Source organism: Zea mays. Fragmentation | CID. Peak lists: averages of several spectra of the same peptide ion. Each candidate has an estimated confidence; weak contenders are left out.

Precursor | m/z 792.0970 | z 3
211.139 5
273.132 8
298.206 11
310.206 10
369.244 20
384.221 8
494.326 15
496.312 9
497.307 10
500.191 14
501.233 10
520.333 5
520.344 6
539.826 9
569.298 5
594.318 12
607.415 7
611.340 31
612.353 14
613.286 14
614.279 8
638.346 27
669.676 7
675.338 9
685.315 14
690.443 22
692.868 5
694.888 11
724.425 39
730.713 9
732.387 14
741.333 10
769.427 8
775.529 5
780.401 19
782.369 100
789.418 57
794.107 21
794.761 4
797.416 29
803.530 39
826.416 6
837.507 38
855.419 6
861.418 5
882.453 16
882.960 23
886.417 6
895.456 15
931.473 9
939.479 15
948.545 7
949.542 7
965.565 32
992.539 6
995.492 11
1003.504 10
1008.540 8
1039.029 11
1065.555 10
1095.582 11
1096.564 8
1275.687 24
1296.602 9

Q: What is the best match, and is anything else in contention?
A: LALAQNWPSEGEIQLLDLHVK
Certainty: almost certain

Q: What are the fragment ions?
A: [(298.206, "b3+"), (369.244, "b4+"), (384.221, "int. ALAQ"), (496.312, "y4+"), (497.307, "b5+"), (500.191, "int. PSEGE"), (539.826, "y9++"), (594.318, "b6-NH3+"), (611.340, "b6+"), (612.353, "b6+ iso1"), (724.425, "y6+"), (730.713, "y19+++"), (732.387, "y13-NH3++"), (769.427, "a7+"), (780.401, "b7-NH3+"), (789.418, "y14++"), (797.416, "b7+"), (837.507, "y7+"), (882.453, "y15++"), (882.960, "y15++ iso1"), (939.479, "y16++"), (948.545, "y8-NH3+"), (949.542, "y8-NH3+ iso1"), (965.565, "y8+"), (1003.504, "y17++"), (1039.029, "y18++"), (1296.602, "b12+")]